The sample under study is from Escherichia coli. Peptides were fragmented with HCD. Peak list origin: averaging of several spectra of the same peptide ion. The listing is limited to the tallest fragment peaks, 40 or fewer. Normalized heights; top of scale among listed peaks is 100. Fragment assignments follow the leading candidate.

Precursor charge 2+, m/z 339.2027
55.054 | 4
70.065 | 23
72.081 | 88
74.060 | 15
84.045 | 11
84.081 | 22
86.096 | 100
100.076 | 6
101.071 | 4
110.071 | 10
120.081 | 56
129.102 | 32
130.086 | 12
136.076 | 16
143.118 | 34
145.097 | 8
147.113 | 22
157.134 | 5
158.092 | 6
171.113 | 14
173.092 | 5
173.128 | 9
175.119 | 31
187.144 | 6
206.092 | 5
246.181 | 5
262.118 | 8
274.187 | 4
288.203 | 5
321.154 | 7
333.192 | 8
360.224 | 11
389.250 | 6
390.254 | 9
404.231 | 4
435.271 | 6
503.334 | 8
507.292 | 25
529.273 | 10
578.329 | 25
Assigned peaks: 147.113: y1 +K; 246.181: y2 +V; 360.224: y4 +GG; 507.292: y5 +F; 578.329: y6 +A; 171.113: b2 +VA; 129.102: y1-H2O; 130.086: y1-NH3; 143.118: a2; 262.118: internal FGG; 72.081: imm V; 84.081: imm K-NH3; 120.081: imm F
Leading candidate: VAFGGVK (99%)
Calculated monoisotopic mass: 676.3908 Da
Backbone bonds with an ion: 5 of 6
Organism: Escherichia coli